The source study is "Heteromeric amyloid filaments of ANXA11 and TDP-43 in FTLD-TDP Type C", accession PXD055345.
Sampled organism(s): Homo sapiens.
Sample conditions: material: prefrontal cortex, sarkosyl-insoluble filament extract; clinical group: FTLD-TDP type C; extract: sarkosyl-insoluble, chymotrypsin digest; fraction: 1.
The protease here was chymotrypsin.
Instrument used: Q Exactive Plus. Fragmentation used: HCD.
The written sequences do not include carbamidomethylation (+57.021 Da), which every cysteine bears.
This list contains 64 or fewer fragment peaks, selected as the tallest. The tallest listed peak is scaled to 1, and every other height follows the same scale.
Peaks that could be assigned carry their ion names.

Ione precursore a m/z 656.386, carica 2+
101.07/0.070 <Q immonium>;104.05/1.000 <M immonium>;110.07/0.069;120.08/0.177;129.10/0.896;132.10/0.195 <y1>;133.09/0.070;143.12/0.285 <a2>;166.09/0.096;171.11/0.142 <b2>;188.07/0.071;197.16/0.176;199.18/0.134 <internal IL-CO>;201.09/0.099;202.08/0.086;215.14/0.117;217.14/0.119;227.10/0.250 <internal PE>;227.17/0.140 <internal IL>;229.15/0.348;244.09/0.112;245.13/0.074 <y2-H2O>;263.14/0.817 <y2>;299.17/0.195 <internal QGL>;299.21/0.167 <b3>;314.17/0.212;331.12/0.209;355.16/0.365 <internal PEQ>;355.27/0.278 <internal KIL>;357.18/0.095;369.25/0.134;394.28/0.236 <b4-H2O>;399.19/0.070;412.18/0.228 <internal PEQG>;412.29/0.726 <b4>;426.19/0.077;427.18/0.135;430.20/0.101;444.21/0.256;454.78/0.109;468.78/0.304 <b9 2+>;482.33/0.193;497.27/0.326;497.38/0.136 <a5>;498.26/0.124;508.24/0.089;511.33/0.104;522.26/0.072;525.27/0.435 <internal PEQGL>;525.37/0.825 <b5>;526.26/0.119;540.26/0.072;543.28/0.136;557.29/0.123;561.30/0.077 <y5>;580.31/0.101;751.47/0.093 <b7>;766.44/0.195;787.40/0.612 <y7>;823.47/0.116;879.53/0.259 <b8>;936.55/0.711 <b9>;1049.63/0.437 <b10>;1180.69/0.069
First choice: AVKILPEQGLML (prob. 99%)
Chemical formula: C60H106N14O16S | Source protein: Phospholipase A-2-activating protein (PLAA, Q9Y263) | Species: Homo sapiens | Measured neutral mass: 1310.757 Da | Stretches of unproven order: A1-V2, P6-E7